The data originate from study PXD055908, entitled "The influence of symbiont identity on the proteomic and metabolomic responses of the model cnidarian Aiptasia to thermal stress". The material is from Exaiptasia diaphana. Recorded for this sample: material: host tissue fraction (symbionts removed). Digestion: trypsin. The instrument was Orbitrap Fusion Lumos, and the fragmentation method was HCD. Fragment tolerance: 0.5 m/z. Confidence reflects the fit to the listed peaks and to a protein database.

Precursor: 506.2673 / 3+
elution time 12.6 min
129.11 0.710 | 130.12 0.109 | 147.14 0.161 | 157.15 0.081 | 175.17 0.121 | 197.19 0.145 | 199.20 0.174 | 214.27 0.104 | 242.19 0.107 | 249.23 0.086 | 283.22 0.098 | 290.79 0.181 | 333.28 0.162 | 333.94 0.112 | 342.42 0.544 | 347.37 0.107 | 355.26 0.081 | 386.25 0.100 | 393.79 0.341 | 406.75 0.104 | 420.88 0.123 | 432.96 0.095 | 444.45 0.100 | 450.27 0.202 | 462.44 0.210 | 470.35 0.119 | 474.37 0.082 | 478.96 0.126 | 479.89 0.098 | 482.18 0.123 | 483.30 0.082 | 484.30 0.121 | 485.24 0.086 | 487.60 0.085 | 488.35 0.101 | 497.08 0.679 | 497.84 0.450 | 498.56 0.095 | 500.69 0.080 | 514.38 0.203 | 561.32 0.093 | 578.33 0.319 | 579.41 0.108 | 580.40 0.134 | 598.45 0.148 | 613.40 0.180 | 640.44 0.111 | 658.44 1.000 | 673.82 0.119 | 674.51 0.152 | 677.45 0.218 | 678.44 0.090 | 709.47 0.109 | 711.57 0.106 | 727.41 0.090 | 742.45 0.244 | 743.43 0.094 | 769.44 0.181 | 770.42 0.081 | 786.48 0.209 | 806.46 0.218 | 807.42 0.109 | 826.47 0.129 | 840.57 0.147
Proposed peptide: RKPDTIEVQQM(+15.99)R (firm, 99%)
PTMs: oxidation on M11; Chemical formula: C62H109N21O21S; Monoisotopic mass: 1515.7828 Da; Precursor mass error: -1.8 ppm; From protein: FERM domain-containing protein (A0A913X903)
Identified fragments:
129.11 0.710 = a1 | 130.12 0.109 = ? | 147.14 0.161 = ? | 157.15 0.081 = y1-H2O | 175.17 0.121 = y1 | 197.19 0.145 = ? | 199.20 0.174 = ? | 214.27 0.104 = ? | 242.19 0.107 = ? | 249.23 0.086 = b4++ | 283.22 0.098 = ? | 290.79 0.181 = ? | 333.28 0.162 = ? | 333.94 0.112 = ? | 342.42 0.544 = ? | 347.37 0.107 = ? | 355.26 0.081 = ? | 386.25 0.100 = ? | 393.79 0.341 = ? | 406.75 0.104 = ? | 420.88 0.123 = b7++ | 432.96 0.095 = ? | 444.45 0.100 = ? | 450.27 0.202 = y3 | 462.44 0.210 = ? | 470.35 0.119 = b8++ | 474.37 0.082 = ? | 478.96 0.126 = ? | 479.89 0.098 = ? | 482.18 0.123 = ? | 483.30 0.082 = ? | 484.30 0.121 = ? | 485.24 0.086 = ? | 487.60 0.085 = ? | 488.35 0.101 = ? | 497.08 0.679 = ? | 497.84 0.450 = ? | 498.56 0.095 = ? | 500.69 0.080 = ? | 514.38 0.203 = ? | 561.32 0.093 = y4-NH3 | 578.33 0.319 = y4 | 579.41 0.108 = y4 M+1 | 580.40 0.134 = b5-H2O | 598.45 0.148 = b5 or b10++ | 613.40 0.180 = ? | 640.44 0.111 = ? | 658.44 1.000 = ? | 673.82 0.119 = ? | 674.51 0.152 = ? | 677.45 0.218 = y5 | 678.44 0.090 = y5 M+1 | 709.47 0.109 = ? | 711.57 0.106 = b6 | 727.41 0.090 = ? | 742.45 0.244 = ? | 743.43 0.094 = ? | 769.44 0.181 = ? | 770.42 0.081 = ? | 786.48 0.209 = ? | 806.46 0.218 = y6 | 807.42 0.109 = y6 M+1 | 826.47 0.129 = ? | 840.57 0.147 = b7